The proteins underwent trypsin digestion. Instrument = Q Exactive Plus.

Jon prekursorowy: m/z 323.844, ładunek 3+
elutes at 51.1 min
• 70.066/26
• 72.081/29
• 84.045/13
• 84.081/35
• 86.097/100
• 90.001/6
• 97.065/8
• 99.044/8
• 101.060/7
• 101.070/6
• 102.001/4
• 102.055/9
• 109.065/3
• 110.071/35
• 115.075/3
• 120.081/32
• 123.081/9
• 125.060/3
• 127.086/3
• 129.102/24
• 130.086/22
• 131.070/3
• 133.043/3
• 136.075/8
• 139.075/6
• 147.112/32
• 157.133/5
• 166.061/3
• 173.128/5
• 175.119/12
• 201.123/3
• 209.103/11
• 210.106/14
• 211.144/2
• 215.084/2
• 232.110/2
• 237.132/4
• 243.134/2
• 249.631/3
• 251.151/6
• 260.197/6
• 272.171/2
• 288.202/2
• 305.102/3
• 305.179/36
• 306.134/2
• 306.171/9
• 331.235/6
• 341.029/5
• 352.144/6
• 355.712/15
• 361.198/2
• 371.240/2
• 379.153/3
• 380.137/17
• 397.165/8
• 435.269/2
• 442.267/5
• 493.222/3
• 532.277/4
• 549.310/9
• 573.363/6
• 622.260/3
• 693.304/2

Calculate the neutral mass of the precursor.
968.510 Da. Working: subtract the proton mass 1.00728 from the m/z, then multiply by 3.

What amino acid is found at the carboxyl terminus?
Lysine, written K.

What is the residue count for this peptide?
Residue count: 8.

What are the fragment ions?
147.11 = y1+ +K; 260.20 = y2+ +L; 331.24 = y3+ +A; 573.36 = y5+ +LE; 355.71 = y6++ +H; 397.17 = b3+ +C(+57.02)VH; 129.10 = y1-H2O+; 130.09 = y1-NH3+; 442.27 = y4-H2O+; 379.15 = b3-H2O+; 133.04 = a1+; 232.11 = a2+; 237.13 = int VH; 243.13 = int LE; 251.15 = int HL; 72.08 = V immonium; 84.05 = E-H2O immonium; 84.08 = K-NH3 immonium; 86.10 = L/I immonium; 102.06 = E immonium; 110.07 = H immonium

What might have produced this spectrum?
{"C(+57.02)VHLEALK": "very strong"}